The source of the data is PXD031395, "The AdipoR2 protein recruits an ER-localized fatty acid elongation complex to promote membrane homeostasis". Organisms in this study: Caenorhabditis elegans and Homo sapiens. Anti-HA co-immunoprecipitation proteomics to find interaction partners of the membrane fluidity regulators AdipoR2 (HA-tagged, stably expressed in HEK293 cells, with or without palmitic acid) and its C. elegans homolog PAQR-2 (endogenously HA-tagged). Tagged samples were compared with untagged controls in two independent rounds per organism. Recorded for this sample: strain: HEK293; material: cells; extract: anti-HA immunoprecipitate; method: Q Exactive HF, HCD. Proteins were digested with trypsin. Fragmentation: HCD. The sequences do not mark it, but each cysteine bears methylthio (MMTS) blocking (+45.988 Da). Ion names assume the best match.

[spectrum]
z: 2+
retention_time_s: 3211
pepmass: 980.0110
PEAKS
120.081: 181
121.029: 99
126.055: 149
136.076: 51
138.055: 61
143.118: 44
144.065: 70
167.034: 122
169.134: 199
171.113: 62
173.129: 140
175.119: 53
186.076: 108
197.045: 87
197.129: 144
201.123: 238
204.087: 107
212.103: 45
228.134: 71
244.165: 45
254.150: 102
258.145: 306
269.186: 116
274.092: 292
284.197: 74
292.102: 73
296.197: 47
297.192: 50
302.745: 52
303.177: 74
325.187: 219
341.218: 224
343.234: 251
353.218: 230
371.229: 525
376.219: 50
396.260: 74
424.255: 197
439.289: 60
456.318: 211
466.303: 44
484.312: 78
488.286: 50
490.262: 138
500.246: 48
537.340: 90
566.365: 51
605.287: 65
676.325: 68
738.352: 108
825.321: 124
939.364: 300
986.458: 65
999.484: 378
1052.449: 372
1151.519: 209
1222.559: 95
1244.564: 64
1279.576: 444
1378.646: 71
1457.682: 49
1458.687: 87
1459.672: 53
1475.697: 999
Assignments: y4 376.219, y5 +N 490.262, y6 +D 605.287, y7 +A 676.325, y8 +C 825.321, y9 +N 939.364, y10 +I 1052.449, y11 +V 1151.519, y12 +A 1222.559, y13 +G 1279.576, y14 +V 1378.646, y15 +P 1475.697, y15^2 738.352, b2 +IS 201.123, b4 +LG 371.229, b5 +L 484.312, y3-17 258.145, y15-18 1457.682, b3-18 296.197, b4-18 353.218, b5-18 466.303, a2 173.129, a4 343.234, a5 456.318, internal LG-28 143.118, internal PV-28 169.134, internal LG 171.113, internal PV 197.129, internal IN 228.134, internal PVG 254.150, internal LGL 284.197, internal PVGA 325.187, internal GAVI 341.218, internal PVGAV 424.255, internal PVGAVI 537.340
Assignment: ISLGLPVGAVINCADNTGAK
Match confidence: very likely, 90%
Modifications: only the fixed ones | Molecular formula: C83H143N23O27S2 | Explained intensity: 70% | Bonds covered: 14 of 19 | Species: Homo sapiens | Neutral mass: 1958.007 Da | Order not shown by the fragments: I1-S2, L3-G4, T17-K20